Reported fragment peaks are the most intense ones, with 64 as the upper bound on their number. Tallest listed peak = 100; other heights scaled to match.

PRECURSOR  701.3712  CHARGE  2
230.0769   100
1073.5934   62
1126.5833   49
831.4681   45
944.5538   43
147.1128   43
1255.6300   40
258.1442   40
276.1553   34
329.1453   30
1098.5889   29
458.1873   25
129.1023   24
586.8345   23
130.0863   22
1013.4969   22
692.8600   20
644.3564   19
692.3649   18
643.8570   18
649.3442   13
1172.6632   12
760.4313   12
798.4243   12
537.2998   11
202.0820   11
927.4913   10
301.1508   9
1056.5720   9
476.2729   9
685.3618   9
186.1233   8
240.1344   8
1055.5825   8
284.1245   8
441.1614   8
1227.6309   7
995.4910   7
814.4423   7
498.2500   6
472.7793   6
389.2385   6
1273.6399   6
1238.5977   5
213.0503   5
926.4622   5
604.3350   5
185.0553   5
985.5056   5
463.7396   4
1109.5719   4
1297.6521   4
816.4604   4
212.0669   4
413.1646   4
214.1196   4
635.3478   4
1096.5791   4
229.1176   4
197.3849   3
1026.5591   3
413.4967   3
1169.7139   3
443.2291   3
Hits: {"DNVEIARQSIEK": "99%"}
Formula: C58H100N18O22
Precursor error: +1.3 ppm
Bond coverage: 11 of 11
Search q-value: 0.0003
Species: Trichoplusia ni
Measured neutral mass: 1400.728 Da
Peptide ends: one end was not made by the enzyme
Order not shown by the fragments: none
What each peak is: b2 (230.0769) | y9 (1073.5934) | b10 (1126.5833) | y7 (831.4681) | y8 (944.5538) | y1 (147.1128) | b11 (1255.6300) | y2-H2O (258.1442) | y2 (276.1553) | b3 (329.1453) | a10 (1098.5889) | b4 (458.1873) | y1-H2O (129.1023) | y10^2+ (586.8345) | y1-NH3 (130.0863) | b9 (1013.4969) | p-NH3^2+ (692.8600) | y11^2+ iso1 (644.3564) | p-H2O^2+ (692.3649) | y11^2+ (643.8570) | y10 (1172.6632) | y6 (760.4313) | y9^2+ (537.2998) | a2 (202.0820) | a3 (301.1508) | y9-NH3 (1056.5720) | y4 (476.2729) | int(NV-CO) (186.1233) | y9-H2O (1055.5825) | b4-NH3 (441.1614) | a11 (1227.6309) | b9-H2O (995.4910) | y7-NH3 (814.4423) | b9-H2O^2+ (498.2500) | y8^2+ (472.7793) | y3 (389.2385) | b11-NH3 (1238.5977) | b2-NH3 (213.0503) | b8 (926.4622) | y5 (604.3350) | a9 (985.5056) | b8^2+ (463.7396) | b2-H2O (212.0669) | int(NV) (214.1196) | y11-NH3^2+ (635.3478) | int(VE) (229.1176)

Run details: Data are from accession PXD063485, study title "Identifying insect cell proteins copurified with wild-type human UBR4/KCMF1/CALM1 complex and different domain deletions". The sample originates from Trichoplusia ni. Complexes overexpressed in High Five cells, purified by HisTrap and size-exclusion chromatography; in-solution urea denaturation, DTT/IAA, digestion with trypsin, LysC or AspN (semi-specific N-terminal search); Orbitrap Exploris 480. Recorded for this sample: strain: High Five cells; material: purified recombinant human UBR4/KCMF1/CALM1 complex with copurified insect proteins; extract: HisTrap affinity and size-exclusion purification. Digestion: trypsin. Fragmentation by HCD; spectra measured on Orbitrap Exploris 480.